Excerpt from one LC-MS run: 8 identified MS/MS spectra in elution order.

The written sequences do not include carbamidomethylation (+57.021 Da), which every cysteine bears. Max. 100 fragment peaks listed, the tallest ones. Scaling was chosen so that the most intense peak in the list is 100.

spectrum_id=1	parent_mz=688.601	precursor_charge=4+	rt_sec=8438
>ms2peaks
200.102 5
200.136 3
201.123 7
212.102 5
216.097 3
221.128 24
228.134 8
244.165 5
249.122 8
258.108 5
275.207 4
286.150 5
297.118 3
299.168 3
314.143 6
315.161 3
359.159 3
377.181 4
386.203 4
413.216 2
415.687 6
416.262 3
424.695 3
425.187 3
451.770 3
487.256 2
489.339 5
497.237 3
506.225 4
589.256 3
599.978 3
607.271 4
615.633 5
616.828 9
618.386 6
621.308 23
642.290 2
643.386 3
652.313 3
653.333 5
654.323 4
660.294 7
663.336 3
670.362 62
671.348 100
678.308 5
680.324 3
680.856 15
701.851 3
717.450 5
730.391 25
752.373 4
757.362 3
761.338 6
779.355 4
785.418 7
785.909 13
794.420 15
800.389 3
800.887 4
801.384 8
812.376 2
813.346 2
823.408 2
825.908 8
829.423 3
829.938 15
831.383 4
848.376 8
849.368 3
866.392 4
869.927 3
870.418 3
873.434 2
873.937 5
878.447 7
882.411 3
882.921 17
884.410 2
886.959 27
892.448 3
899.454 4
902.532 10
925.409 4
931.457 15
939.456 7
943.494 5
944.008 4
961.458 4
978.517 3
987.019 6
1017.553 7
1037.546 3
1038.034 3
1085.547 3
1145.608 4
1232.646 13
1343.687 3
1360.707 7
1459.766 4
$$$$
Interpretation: TFQETATSLNAQVQSQDGQVETLKK 99%
Fragment matches: 275.207 (y2), 489.339 (y4), 618.386 (y5), 717.450 (y6), 902.532 (y8), 451.770 (y8++), 1017.553 (y9), 1145.608 (y10), 1232.646 (y11), 616.828 (y11++), 1360.707 (y12), 680.856 (y12++), 1459.766 (y13), 730.391 (y13++), 487.256 (y13+++), 794.420 (y14++), 829.938 (y15++), 886.959 (y16++), 943.494 (y17++), 987.019 (y18++), 1037.546 (y19++), 663.336 (y24++++), 249.122 (b2), 377.181 (b3), 506.225 (b4), 607.271 (b5), 678.308 (b6), 779.355 (b7), 866.392 (b8), 1343.687 (y12-NH3), 785.418 (y14-H2O++), 785.909 (y14-NH3++), 878.447 (y16-NH3++), 589.256 (b5-H2O), 660.294 (b6-H2O), 761.338 (b7-H2O), 848.376 (b8-H2O), 849.368 (b8-NH3), 961.458 (b9-H2O), 221.128 (a2), 200.102 (int AQ), 201.123 (int SL), 216.097 (int QS), 228.134 (int LN), 258.108 (int QE), 314.143 (int NAQ), 386.203 (int SLNA), 413.216 (int NAQV)

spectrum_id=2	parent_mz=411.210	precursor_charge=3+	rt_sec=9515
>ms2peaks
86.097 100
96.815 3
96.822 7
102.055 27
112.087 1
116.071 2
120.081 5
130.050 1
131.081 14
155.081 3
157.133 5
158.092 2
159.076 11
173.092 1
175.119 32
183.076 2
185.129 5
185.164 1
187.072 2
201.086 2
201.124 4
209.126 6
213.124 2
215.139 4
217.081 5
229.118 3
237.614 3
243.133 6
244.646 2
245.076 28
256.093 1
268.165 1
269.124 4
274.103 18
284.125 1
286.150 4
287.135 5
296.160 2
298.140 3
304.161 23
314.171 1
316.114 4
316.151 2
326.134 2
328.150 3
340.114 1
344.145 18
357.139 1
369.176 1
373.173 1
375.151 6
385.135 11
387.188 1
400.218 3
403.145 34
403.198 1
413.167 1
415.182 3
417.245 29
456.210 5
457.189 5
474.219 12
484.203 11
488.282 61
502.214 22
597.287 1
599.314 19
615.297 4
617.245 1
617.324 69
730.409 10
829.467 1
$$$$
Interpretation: SADEVIEALER 99%
Fragment matches: 175.119 (y1), 304.161 (y2), 417.245 (y3), 209.126 (y3++), 488.282 (y4), 244.646 (y4++), 617.324 (y5), 730.409 (y6), 159.076 (b2), 274.103 (b3), 403.145 (b4), 502.214 (b5), 615.297 (b6), 158.092 (y1-NH3), 286.150 (y2-H2O), 287.135 (y2-NH3), 400.218 (y3-NH3), 599.314 (y5-H2O), 256.093 (b3-H2O), 385.135 (b4-H2O), 484.203 (b5-H2O), 597.287 (b6-H2O), 131.081 (a2), 375.151 (a4), 474.219 (a5), 157.133 (int AL-CO), 173.092 (int EA-CO), 183.076 (int EA-H2O), 185.129 (int AL), 187.072 (int AD), 201.086 (int EA), 201.124 (int EV-CO), 215.139 (int IE-CO), 217.081 (int DE-CO), 229.118 (int EV), 243.133 (int IE), 245.076 (int DE), 296.160 (int IEA-H2O), 314.171 (int IEA), 316.114 (int ADE), 326.134 (int DEV-H2O), 344.145 (int DEV), 415.182 (int ADEV), 86.097 (immonium L/I), 102.055 (immonium E), 112.087 (immonium R-NH3)

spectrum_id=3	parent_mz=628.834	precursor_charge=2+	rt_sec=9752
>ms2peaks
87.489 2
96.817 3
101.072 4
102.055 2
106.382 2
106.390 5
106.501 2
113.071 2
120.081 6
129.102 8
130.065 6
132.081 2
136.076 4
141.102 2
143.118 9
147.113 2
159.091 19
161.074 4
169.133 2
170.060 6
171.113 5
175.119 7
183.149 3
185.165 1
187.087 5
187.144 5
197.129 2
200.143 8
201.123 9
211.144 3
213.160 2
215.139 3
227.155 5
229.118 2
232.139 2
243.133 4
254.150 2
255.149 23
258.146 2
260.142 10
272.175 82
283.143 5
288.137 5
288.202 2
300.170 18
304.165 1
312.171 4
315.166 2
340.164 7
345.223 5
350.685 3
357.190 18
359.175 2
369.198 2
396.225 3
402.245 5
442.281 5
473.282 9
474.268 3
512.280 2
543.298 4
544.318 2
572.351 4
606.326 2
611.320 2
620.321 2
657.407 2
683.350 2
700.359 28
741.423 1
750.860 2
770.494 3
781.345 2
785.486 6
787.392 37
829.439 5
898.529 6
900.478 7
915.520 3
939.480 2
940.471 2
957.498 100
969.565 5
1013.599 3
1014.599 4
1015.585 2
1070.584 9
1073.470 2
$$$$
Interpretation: WIGISPEELGR 99%
Fragment matches: 175.119 (y1), 232.139 (y2), 345.223 (y3), 474.268 (y4), 700.359 (y6), 350.685 (y6++), 787.392 (y7), 900.478 (y8), 957.498 (y9), 1070.584 (y10), 300.170 (b2), 357.190 (b3), 939.480 (y9-H2O), 940.471 (y9-NH3), 272.175 (a2), 620.321 (precursor-NH3++), 143.118 (int IG-CO), 171.113 (int IG), 201.123 (int IS), 215.139 (int EL-CO), 243.133 (int EL), 258.146 (int GIS), 102.055 (immonium E), 159.091 (immonium W)

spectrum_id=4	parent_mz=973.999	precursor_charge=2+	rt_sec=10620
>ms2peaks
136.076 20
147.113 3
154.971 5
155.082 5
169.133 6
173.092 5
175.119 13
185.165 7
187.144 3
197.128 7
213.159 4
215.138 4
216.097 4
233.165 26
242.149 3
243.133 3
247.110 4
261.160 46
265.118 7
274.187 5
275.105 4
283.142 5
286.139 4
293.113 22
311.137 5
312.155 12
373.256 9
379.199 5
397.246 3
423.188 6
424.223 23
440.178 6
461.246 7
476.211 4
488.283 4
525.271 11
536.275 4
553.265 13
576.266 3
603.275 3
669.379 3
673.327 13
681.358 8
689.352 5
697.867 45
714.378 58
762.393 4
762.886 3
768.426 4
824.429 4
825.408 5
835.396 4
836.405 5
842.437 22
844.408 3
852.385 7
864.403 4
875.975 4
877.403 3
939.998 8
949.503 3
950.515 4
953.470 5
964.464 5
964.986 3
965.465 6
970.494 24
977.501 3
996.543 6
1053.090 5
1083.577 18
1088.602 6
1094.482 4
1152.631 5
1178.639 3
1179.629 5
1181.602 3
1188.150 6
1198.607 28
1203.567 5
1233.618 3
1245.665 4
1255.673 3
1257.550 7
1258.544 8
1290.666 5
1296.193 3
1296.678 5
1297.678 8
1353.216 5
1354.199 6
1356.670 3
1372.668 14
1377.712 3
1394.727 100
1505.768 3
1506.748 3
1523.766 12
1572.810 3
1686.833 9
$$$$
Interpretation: LFYEPVDLQQPEDVVR 99%
Fragment matches: 175.119 (y1), 274.187 (y2), 373.256 (y3), 488.283 (y4), 714.378 (y6), 842.437 (y7), 970.494 (y8), 1083.577 (y9), 1198.607 (y10), 1297.678 (y11), 1394.727 (y12), 697.867 (y12++), 1523.766 (y13), 762.393 (y13++), 1686.833 (y14), 261.160 (b2), 424.223 (b3), 553.265 (b4), 977.501 (b8), 1233.618 (b10), 824.429 (y7-H2O), 825.408 (y7-NH3), 953.470 (y8-NH3), 1377.712 (y12-NH3), 689.352 (y12-NH3++), 1505.768 (y13-H2O), 1506.748 (y13-NH3), 233.165 (a2), 525.271 (a4), 949.503 (a8), 964.986 (precursor-H2O++), 169.133 (int PV-CO), 197.128 (int PV), 242.149 (int LQ), 265.118 (int YE-CO), 283.142 (int FY-CO), 293.113 (int YE), 311.137 (int FY), 312.155 (int PVD), 681.358 (int PVDLQQ), 136.076 (immonium Y)

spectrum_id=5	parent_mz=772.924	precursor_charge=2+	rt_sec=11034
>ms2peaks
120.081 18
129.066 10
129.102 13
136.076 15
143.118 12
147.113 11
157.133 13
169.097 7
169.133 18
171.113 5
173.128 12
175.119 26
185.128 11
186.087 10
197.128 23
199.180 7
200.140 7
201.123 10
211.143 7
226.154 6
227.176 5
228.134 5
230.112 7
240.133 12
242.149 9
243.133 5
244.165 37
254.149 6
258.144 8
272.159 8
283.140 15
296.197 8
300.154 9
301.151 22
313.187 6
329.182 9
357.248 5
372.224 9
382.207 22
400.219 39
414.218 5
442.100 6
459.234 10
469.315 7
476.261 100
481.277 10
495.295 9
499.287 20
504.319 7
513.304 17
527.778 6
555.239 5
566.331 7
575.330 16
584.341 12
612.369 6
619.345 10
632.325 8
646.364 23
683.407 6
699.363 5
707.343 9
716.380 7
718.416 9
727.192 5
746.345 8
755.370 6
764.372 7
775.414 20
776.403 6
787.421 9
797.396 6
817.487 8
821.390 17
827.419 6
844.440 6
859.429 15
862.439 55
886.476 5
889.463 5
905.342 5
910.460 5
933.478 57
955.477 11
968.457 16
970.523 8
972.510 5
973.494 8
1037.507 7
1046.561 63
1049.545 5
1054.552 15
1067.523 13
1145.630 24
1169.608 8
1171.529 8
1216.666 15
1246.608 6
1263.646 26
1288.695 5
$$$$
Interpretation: VSAAAVLASEAVPGFR 99%
Fragment matches: 175.119 (y1), 476.261 (y4), 575.330 (y5), 646.364 (y6), 775.414 (y7), 862.439 (y8), 933.478 (y9), 1046.561 (y10), 1145.630 (y11), 1216.666 (y12), 258.144 (b3), 329.182 (b4), 400.219 (b5), 499.287 (b6), 612.369 (b7), 683.407 (b8), 970.523 (b11), 459.234 (y4-NH3), 169.097 (b2-H2O), 240.133 (b3-H2O), 382.207 (b5-H2O), 481.277 (b6-H2O), 372.224 (a5), 143.118 (int AV-CO), 157.133 (int LA-CO), 169.133 (int VP-CO), 171.113 (int AV), 185.128 (int LA), 197.128 (int VP), 230.112 (int SAA), 242.149 (int AAV), 254.149 (int VPG), 272.159 (int LAS), 300.154 (int EAV), 301.151 (int SAAA), 313.187 (int AAAV), 120.081 (immonium F)

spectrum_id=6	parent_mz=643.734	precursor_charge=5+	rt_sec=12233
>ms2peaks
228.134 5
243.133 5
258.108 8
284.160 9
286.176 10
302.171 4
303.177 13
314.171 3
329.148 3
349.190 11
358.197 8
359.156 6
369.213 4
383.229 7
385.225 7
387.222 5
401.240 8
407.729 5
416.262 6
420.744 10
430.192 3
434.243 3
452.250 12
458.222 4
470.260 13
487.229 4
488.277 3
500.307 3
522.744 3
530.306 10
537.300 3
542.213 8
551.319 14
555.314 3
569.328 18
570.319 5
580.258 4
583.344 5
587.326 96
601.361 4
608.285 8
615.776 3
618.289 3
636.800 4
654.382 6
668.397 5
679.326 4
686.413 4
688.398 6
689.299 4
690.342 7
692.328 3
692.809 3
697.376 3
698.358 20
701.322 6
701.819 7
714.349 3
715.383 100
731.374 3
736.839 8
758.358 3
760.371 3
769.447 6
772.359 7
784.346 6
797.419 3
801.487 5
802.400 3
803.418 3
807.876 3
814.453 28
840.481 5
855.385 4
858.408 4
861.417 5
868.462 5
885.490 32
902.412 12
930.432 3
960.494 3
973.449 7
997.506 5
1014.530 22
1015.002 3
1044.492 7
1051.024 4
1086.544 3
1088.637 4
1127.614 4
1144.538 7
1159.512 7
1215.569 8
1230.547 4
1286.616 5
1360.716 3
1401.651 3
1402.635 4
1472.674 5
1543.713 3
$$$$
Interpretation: SVVTTVVTAADAAGRFPSQNDLEAVQGNIQR 90%
Fragment matches: 303.177 (y2), 416.262 (y3), 530.306 (y4), 587.326 (y5), 715.383 (y6), 358.197 (y6++), 814.453 (y7), 407.729 (y7++), 885.490 (y8), 1014.530 (y9), 1127.614 (y10), 1015.002 (y18++), 286.176 (b3), 387.222 (b4), 488.277 (b5), 686.413 (b7), 698.358 (y6-NH3), 797.419 (y7-NH3), 868.462 (y8-NH3), 997.506 (y9-NH3), 369.213 (b4-H2O), 470.260 (b5-H2O), 569.328 (b6-H2O), 668.397 (b7-H2O), 769.447 (b8-H2O), 840.481 (b9-H2O), 228.134 (int VQ), 243.133 (int LE), 258.108 (int AAD), 284.160 (int VTT-H2O), 302.171 (int VTT), 314.171 (int LEA), 359.156 (int TAAD), 401.240 (int VVTT)

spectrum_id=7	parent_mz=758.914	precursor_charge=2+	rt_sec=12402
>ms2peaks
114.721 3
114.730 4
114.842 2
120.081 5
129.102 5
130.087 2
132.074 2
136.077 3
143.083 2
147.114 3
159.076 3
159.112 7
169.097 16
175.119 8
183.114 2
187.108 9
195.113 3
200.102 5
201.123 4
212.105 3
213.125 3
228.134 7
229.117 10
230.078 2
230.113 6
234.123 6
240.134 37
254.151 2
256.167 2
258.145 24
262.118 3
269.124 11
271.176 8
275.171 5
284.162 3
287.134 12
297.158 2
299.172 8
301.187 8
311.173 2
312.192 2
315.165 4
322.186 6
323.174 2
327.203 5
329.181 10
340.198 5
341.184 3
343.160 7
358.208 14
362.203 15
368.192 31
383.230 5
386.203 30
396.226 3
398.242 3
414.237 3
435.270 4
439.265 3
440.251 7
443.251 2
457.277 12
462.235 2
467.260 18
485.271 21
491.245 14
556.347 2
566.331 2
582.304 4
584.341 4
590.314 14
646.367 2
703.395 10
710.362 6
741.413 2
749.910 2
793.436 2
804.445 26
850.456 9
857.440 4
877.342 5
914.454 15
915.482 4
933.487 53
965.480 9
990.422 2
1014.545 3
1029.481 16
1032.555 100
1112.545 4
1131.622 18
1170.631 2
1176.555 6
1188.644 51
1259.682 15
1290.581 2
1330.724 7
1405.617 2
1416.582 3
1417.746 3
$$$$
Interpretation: VSAAGVVETLVESGAK 99%
Fragment matches: 147.114 (y1), 275.171 (y3), 362.203 (y4), 491.245 (y5), 590.314 (y6), 703.395 (y7), 804.445 (y8), 933.487 (y9), 1032.555 (y10), 1131.622 (y11), 1188.644 (y12), 1259.682 (y13), 1330.724 (y14), 1417.746 (y15), 187.108 (b2), 258.145 (b3), 329.181 (b4), 386.203 (b5), 485.271 (b6), 584.341 (b7), 129.102 (y1-H2O), 130.087 (y1-NH3), 201.123 (y2-NH3), 915.482 (y9-H2O), 1014.545 (y10-H2O), 1170.631 (y12-H2O), 169.097 (b2-H2O), 240.134 (b3-H2O), 311.173 (b4-H2O), 368.192 (b5-H2O), 467.260 (b6-H2O), 566.331 (b7-H2O), 159.112 (a2), 301.187 (a4), 358.208 (a5), 457.277 (a6), 556.347 (a7), 749.910 (precursor-H2O++), 143.083 (int AA), 159.076 (int SA), 200.102 (int AAG), 212.105 (int SAA-H2O), 228.134 (int AGV), 230.113 (int SAA), 256.167 (int GVV), 287.134 (int SAAG), 299.172 (int AAGV), 327.203 (int AGVV), 443.251 (int VETL)
Likely also present: LDNFDGFQM(ox)LFR, 2+, precursor 759.85. Ions: 175.119 (y1), 229.117 (b2), 322.186 (y2), 343.160 (b3), 435.270 (y3), 582.304 (y4), 710.362 (y5), 914.454 (y7), 1029.481 (y8), 1176.555 (y9), 1405.617 (y11)

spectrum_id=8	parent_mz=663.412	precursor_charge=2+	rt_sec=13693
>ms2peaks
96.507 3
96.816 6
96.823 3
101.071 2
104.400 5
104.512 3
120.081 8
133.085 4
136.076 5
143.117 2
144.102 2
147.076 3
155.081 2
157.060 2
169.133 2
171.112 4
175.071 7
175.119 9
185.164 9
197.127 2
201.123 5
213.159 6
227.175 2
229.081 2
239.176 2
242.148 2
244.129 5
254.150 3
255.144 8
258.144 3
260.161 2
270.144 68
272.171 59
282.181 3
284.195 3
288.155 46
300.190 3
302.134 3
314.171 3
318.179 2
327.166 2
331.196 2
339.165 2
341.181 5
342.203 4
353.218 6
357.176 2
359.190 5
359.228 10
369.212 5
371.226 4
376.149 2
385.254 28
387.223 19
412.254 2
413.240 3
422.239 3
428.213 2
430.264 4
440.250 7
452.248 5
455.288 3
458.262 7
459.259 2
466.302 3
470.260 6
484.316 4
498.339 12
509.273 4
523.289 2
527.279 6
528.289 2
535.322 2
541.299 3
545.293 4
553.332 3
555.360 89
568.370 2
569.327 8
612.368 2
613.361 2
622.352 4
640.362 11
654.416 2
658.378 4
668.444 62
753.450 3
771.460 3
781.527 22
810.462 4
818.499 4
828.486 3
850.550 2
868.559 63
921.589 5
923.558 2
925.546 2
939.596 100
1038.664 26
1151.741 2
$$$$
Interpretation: SSLVASLLGLIPR 99%
Fragment matches: 175.119 (y1), 272.171 (y2), 385.254 (y3), 498.339 (y4), 555.360 (y5), 668.444 (y6), 781.527 (y7), 868.559 (y8), 939.596 (y9), 1038.664 (y10), 1151.741 (y11), 175.071 (b2), 288.155 (b3), 387.223 (b4), 458.262 (b5), 545.293 (b6), 658.378 (b7), 771.460 (b8), 828.486 (b9), 255.144 (y2-NH3), 850.550 (y8-H2O), 921.589 (y9-H2O), 157.060 (b2-H2O), 270.144 (b3-H2O), 369.212 (b4-H2O), 440.250 (b5-H2O), 527.279 (b6-H2O), 640.362 (b7-H2O), 753.450 (b8-H2O), 923.558 (b10-H2O), 147.076 (a2), 260.161 (a3), 359.228 (a4), 430.264 (a5), 143.117 (int VA-CO), 171.112 (int VA), 185.164 (int LV-CO), 201.123 (int SL), 213.159 (int LV), 227.175 (int LL), 258.144 (int VAS), 282.181 (int SLV-H2O), 284.195 (int LVA), 300.190 (int SLV), 371.226 (int SLVA)

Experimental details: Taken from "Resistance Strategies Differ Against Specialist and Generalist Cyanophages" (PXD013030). The study examines how naturally resistant marine Synechococcus cyanobacteria resist infection by specialist and generalist cyanophages, and whether resistance acts outside the cell (blocking entry) or inside it (arrest during infection). Proteomics was run on cyanobacterial cultures infected with cyanophages, plus an uninfected culture. Experimental condition: organism: Synechococcus; treatment: uninfected. Enzyme: trypsin. Fragment spectra were generated by HCD and measured on Q Exactive.